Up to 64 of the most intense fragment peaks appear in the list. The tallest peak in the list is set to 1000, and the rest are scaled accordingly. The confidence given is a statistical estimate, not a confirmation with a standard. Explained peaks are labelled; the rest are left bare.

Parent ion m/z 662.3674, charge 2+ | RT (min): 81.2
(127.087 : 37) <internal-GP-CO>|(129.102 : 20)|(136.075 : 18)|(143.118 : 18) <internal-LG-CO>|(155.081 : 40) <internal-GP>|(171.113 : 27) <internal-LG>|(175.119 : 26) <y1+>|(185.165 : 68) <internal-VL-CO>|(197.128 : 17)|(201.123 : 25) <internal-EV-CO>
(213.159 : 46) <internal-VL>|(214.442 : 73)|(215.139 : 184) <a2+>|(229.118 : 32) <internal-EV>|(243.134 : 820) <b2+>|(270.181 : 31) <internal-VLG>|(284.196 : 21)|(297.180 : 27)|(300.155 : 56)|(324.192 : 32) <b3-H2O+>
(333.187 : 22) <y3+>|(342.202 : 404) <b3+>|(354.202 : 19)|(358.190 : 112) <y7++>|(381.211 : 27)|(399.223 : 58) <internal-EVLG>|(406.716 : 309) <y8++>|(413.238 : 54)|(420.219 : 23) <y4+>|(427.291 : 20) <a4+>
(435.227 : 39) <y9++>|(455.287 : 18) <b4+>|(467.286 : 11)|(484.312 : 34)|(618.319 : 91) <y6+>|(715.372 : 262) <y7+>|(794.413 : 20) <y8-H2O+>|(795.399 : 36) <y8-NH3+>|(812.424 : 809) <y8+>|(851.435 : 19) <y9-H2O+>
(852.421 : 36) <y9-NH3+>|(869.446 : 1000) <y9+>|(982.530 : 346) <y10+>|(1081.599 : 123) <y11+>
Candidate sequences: {"IEVLGPPPTSGTR": "almost certain"}
PTMs: none; Formula: C58H98N16O19; Calculated mass: 1322.7194 Da; Explained intensity: 93%; Precursor neutral mass: 1322.720 Da; Order not fixed by the main ion series: I1-E2, P8-T9, G11-T12

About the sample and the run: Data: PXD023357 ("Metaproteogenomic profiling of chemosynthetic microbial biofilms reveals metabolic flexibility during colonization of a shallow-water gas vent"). Experimental condition: organism: microbial mat metagenome (Epsilon- and Gammaproteobacteria); material: filamentous microbial biofilm; setting: shallow-water marine gas vent, about 3 m depth; extract: total protein, Laemmli buffer and urea, in-gel trypsin digest; method: label-free nanoLC-MS/MS, C18, Q Exactive HF, data-dependent acquisition. The digest was prepared with trypsin.